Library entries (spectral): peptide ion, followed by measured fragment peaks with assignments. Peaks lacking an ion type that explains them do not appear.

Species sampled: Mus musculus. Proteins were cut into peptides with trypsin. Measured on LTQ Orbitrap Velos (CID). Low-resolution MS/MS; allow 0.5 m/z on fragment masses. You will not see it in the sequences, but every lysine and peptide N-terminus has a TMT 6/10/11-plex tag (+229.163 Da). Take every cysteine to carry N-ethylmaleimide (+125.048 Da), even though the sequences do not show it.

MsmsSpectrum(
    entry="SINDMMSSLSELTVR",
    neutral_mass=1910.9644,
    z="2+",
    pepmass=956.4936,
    peakList={430.35: (12, "b2"), 488.35: (18, "y4"), 659.40: (89, "b4"), 790.47: (14, "b5"), 921.41: (20, "b6"), 947.45: (52, "precursor-H2O^2+"), 991.54: (24, "y9"), 1095.48: (14, "b8"), 1122.62: (19, "y10"), 1208.73: (19, "b9"), 1209.70: (12, "b9 isotope"), 1253.59: (100, "y11"), 1254.50: (40, "y11 isotope"), 1424.53: (18, "b11"), 1482.66: (19, "y13")}
)
Certainty: almost certain, 99%

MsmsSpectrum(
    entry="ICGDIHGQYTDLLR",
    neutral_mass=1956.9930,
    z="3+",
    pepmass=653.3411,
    peakList={401.38: (14, "y3"), 497.32: (17, "b6^2+"), 516.22: (2, "y4"), 525.89: (11, "b7^2+"), 551.83: (27, "y9^2+"), 589.86: (11, "b8^2+"), 608.30: (83, "y10^2+"), 617.31: (9, "y5"), 671.38: (4, "b9^2+"), 743.33: (100, "b4"), 744.30: (17, "b4 isotope"), 779.46: (21, "b11^2+"), 780.42: (16, "y6"), 781.36: (4, "y6 isotope"), 835.96: (7, "b12^2+"), 856.41: (32, "b5"), 857.31: (11, "b5 isotope"), 892.54: (4, "b13^2+"), 908.41: (6, "y7"), 909.46: (3, "y7 isotope"), 965.45: (55, "y8"), 966.47: (15, "y8 isotope")}
)
Certainty: almost certain, 99%

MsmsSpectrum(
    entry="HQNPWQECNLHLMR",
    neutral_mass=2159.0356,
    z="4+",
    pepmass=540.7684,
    peakList={305.09: (23, "b3^2+"), 353.72: (14, "b4^2+"), 367.22: (14, "b1"), 419.26: (10, "y3"), 446.82: (11, "b5^2+"), 495.38: (9, "b2"), 506.31: (8, "y7^2+"), 517.99: (100, "y11^3+"), 556.18: (13, "y4 or y12^3+"), 570.71: (10, "y8^2+"), 575.40: (9, "b7^2+"), 609.39: (41, "b3"), 610.39: (8, "b3 isotope"), 634.95: (27, "y9^2+"), 727.81: (17, "y10^2+"), 746.31: (5, "b9^2+"), 776.33: (42, "y11^2+"), 833.40: (5, "y12^2+")}
)
Certainty: almost certain, 99%

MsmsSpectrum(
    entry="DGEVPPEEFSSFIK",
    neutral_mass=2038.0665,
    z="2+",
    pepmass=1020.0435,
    peakList={345.27: (5, "b1"), 376.24: (8, "y1"), 402.23: (3, "b2"), 489.42: (3, "y2"), 503.28: (11, "a3"), 531.28: (41, "b3"), 532.17: (5, "b3 isotope"), 602.36: (10, "a4"), 612.38: (2, "b4-H2O"), 630.34: (38, "b4"), 631.28: (6, "b4 isotope"), 636.32: (4, "y3"), 705.36: (11, "y10^2+ or y4-H2O"), 723.39: (4, "y4"), 727.48: (2, "b5"), 810.48: (6, "y5"), 953.42: (5, "b7"), 957.66: (7, "y6"), 1010.99: (7, "precursor-H2O^2+"), 1082.45: (4, "b8"), 1083.39: (3, "b8 isotope"), 1086.57: (6, "y7"), 1229.52: (3, "b9"), 1312.67: (8, "y9"), 1313.67: (3, "y9 isotope"), 1391.81: (3, "y10-H2O"), 1409.66: (100, "y10"), 1410.64: (30, "y10 isotope"), 1508.74: (10, "y11"), 1509.76: (3, "y11 isotope"), 1550.64: (3, "b12"), 1663.69: (8, "b13")}
)
Certainty: almost certain, 99%